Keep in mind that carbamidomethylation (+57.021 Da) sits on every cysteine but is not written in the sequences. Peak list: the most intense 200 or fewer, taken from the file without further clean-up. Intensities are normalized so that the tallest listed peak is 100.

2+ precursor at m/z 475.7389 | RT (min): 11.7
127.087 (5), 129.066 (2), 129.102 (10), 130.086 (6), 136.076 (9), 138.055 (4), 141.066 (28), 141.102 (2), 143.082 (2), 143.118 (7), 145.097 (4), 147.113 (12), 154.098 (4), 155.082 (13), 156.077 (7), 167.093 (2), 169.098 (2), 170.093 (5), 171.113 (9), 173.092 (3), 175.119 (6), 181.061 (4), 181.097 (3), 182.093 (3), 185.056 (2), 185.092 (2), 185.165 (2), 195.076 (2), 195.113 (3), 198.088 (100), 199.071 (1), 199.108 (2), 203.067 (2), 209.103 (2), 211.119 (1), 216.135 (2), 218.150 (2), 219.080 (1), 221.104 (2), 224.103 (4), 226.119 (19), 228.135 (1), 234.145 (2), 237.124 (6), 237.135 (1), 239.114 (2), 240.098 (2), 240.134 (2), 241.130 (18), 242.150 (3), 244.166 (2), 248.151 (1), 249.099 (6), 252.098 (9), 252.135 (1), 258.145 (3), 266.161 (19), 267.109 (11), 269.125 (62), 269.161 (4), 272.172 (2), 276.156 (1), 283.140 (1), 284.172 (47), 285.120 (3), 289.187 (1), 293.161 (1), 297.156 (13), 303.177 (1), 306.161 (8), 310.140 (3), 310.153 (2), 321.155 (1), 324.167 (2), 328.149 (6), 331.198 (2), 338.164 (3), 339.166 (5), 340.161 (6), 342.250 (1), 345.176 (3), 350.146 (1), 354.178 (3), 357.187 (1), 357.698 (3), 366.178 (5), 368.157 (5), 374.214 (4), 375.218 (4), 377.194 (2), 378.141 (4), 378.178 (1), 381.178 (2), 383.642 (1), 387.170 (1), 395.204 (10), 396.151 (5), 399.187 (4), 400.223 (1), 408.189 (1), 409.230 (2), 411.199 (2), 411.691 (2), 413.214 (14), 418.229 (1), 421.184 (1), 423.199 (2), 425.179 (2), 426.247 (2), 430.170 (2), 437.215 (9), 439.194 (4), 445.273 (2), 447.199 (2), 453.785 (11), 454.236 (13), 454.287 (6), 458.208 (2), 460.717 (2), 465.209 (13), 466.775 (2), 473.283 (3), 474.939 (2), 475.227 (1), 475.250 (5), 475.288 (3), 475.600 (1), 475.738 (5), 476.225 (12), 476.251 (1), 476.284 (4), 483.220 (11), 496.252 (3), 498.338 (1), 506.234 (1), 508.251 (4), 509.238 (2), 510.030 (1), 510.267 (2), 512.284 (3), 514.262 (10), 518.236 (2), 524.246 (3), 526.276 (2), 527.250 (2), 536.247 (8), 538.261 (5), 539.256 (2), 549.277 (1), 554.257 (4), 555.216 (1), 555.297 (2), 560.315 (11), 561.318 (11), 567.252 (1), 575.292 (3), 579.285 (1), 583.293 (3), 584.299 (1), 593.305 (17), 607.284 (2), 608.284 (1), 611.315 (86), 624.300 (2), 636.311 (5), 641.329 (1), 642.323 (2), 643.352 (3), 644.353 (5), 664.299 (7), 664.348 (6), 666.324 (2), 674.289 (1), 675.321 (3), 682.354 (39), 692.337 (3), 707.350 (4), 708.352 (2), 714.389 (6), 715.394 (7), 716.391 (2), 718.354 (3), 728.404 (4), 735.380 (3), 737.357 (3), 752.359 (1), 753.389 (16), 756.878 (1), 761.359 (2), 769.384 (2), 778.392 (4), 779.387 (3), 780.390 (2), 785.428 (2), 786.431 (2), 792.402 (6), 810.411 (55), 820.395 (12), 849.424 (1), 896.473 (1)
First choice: [+43.0058]-PGAAPTEHK - near certain, 99%
PTMs: carbamylation on the N-terminus; Precursor error: +1.6 ppm; Source protein: Cell cycle and apoptosis regulator protein 2 (CCAR2, Q8N163); Measured neutral mass: 949.463 Da
Fragment matches: 129.07 = int(GA) | 129.10 = y1-H2O | 130.09 = y1-NH3 | 141.07 = b1 | 141.10 = int(AP-CO) | 143.08 = int(AA) | 147.11 = y1 | 169.10 = int(AP) | 170.09 = a2 | 171.11 = int(PT-CO) | 181.10 = int(PT-H2O) | 198.09 = b2 | 199.11 = int(PT) | 239.11 = int(EH-CO) | 240.13 = int(AAP) | 241.13 = a3 | 249.10 = int(EH-H2O) | 266.16 = y2-H2O | 267.11 = int(EH) | 269.13 = b3 | 284.17 = y2 | 297.16 = y5-H2O(2+) | 306.16 = y5(2+) | 310.14 = int(PTE-H2O) | 328.15 = int(PTE) | 340.16 = b4 | 350.15 = int(TEH-H2O) | 368.16 = int(TEH) | 395.20 = y3-H2O | 399.19 = int(APTE) | 413.21 = y3 | 437.22 = b5 | 465.21 = int(PTEH) | 475.74 = precursor(2+) | 496.25 = y4-H2O | 510.27 = a6 | 514.26 = y4 | 538.26 = b6 | 593.31 = y5-H2O | 611.32 = y5 | 664.35 = y6-H2O | 682.35 = y6 | 735.38 = y7-H2O | 753.39 = y7 | 792.40 = y8-H2O | 810.41 = y8

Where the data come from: Sample organism: Homo sapiens. Recorded for this sample: clinical group: histologically normal; time: adult; material: CD4+ T cells; extract: basic reversed-phase peptide fractionation; method: basic reversed-phase fractionation, LTQ Orbitrap Elite; fraction: 02. Digestion protease: trypsin. Fragmentation mode: HCD.